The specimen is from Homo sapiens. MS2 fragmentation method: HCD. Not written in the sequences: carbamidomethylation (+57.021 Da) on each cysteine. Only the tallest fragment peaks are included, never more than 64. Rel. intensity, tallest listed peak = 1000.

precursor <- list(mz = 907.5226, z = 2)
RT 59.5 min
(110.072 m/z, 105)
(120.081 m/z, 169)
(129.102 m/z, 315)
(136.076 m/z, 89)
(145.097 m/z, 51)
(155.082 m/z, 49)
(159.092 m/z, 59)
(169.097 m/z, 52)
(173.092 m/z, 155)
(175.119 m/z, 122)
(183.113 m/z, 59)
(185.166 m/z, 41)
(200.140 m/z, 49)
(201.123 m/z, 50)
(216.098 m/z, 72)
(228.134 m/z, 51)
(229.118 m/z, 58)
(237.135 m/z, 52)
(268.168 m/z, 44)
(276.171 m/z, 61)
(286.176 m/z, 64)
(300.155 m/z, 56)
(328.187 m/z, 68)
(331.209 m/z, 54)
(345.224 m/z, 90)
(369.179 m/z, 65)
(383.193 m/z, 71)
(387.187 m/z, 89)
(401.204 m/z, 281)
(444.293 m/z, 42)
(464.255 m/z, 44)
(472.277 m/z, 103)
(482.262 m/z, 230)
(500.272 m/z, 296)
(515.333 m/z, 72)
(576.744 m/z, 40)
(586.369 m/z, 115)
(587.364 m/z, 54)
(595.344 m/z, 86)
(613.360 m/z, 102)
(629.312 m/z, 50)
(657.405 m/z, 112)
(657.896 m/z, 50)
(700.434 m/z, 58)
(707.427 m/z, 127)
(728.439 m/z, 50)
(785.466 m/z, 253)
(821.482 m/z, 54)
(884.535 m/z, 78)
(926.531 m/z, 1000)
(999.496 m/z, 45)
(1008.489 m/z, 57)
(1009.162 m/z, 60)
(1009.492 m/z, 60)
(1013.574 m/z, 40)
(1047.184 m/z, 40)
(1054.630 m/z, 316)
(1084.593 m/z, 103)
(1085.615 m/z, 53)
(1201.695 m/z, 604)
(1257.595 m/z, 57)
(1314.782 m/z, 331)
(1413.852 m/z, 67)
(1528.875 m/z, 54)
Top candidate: TALDVIFKPELLEGIR - firm, 99%
Monoisotopic mass: 1813.0349 Da
Precursor error: -2.4 ppm
Share of listed intensity explained: 65%
Bond coverage: 10 of 15
Organism: Homo sapiens
Observed mass: 1813.031 Da
Peak assignments: 926.531 = y(8), 1201.695 = y(10), 1314.782 = y(11), 1054.630 = y(9), 500.272 = b(5), 401.204 = b(4), 482.262 = b(5)-H2O, 120.081 = imm F, 173.092 = b(2), 707.427 = y(12)^2+, 175.119 = y(1), 472.277 = a(5), 613.360 = b(6), 345.224 = y(3), 595.344 = b(6)-H2O, 383.193 = b(4)-H2O, 328.187 = int LDV, 1413.852 = y(12), 286.176 = b(3), 276.171 = int FK, 229.118 = int LD, 700.434 = y(6), 300.155 = int ALD, 1528.875 = y(13), 821.482 = y(14)^2+, 145.097 = a(2), 201.123 = int LD-CO, 657.896 = y(11)^2+, 155.082 = b(2)-H2O, 268.168 = b(3)-H2O